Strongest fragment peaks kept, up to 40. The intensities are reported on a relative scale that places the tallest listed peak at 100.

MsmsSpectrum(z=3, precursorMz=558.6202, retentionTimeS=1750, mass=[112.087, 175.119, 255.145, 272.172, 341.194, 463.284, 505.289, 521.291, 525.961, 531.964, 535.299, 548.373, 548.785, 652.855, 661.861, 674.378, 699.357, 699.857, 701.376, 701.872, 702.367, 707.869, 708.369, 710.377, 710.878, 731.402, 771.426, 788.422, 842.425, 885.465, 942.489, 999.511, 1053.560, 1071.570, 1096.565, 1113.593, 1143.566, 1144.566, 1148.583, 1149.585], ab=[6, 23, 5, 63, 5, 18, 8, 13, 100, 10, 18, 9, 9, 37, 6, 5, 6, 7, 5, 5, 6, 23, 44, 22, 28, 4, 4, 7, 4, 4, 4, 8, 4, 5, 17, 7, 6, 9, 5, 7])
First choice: [+304.2071]-GTPGGGGPRPPS[+79.9663]PR
Match confidence: 99%
Modifications: a TMTpro tag on the N-terminus and phosphorylation on S12 | Precursor error: +1.0 ppm | Explained intensity: 57% | Bonds covered: 7 of 13 | Source protein: M-phase-specific PLK1-interacting protein (MPLKIP, Q8TAP9) | Position in protein: 29-42 | Neutral mass: 1672.839 Da | Order taken from the database: G1-T2, P3-G5, P8-R9, P10-S12
Marked peaks: 525.96 = precursor-H3PO4(3+); 272.17 = y(2); 652.86 = b(12)-H3PO4(2+); 175.12 = y(1); 463.28 = b(2); 535.30 = y(5)-H3PO4; 521.29 = b(9)(2+); 1113.59 = y(12)-H3PO4; 788.42 = b(7); 112.09 = R-NH3 immonium; 702.37 = b(13)-H3PO4(2+) 13C2; 701.87 = b(13)-H3PO4(2+) 13C; 701.38 = b(13)-H3PO4(2+); 674.38 = b(5); 341.19 = y(3)-H3PO4; 255.15 = y(2)-NH3; 731.40 = b(6)

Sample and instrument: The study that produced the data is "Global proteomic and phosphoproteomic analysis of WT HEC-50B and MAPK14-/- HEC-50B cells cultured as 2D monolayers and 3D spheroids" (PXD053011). Source species: Homo sapiens. Conditions of this sample: strain: HEC-50B; material: cells; time: 12 days culture; extract: phosphopeptides (Fe-NTA enrichment); mixed conditions: wild type and MAPK14 knockout, 2D monolayer and 3D spheroid; fraction: 4. The proteins had been digested by trypsin. Fragment spectra were generated by HCD and measured on Orbitrap Exploris 480.